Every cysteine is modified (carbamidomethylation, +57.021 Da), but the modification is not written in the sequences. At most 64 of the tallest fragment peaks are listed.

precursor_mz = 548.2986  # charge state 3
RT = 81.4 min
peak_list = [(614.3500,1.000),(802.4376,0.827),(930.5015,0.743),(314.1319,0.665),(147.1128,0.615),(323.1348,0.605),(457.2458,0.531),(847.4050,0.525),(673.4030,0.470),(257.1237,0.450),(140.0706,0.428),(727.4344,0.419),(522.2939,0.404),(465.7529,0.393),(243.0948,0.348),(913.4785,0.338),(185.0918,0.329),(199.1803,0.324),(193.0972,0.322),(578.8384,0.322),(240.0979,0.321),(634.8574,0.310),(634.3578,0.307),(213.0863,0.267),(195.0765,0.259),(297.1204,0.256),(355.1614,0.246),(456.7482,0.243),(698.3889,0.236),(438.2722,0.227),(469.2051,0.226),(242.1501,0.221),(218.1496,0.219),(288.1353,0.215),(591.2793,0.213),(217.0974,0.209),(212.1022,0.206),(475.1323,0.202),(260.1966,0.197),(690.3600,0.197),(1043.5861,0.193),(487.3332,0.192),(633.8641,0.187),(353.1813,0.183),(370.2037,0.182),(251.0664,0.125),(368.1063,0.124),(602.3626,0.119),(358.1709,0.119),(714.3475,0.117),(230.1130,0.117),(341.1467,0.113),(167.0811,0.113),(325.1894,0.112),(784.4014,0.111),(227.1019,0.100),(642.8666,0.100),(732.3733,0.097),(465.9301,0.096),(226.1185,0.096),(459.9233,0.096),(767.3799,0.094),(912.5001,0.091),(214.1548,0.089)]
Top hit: ETQQLIQEADRIAK (0.99)
Formula: C69H119N21O25
Calculated monoisotopic mass: 1641.8686 Da
Mass error: +3.3 ppm
Bonds covered: 10 of 13
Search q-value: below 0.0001
Measured neutral mass: 1641.874 Da
Residues whose order the peaks leave open: E1-Q3, R11-I12
Labelled peaks:
147.1128 y_1
212.1022 TQ-H2O internal
213.0863 b_2-H2O
214.1548 QL-CO internal
218.1496 y_2
230.1130 TQ internal
242.1501 QL internal
257.1237 QQ internal
341.1467 b_3-H2O
358.1709 TQQ internal
456.7482 y_8-H2O^2
457.2458 y_8-NH3^2
465.7529 y_8^2
469.2051 b_4-H2O
487.3332 y_4
522.2939 y_9^2
578.8384 y_10^2
602.3626 y_5
633.8641 y_11-H2O^2
634.3578 y_11-NH3^2
634.8574 y_11-NH3^2 13C
642.8666 y_11^2
673.4030 y_6
698.3889 y_12-NH3^2
802.4376 y_7
913.4785 y_8-NH3
930.5015 y_8
1043.5861 y_9

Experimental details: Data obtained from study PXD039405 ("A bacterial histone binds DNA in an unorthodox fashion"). Digestion was done with trypsin. The spectra were recorded with HCD fragmentation.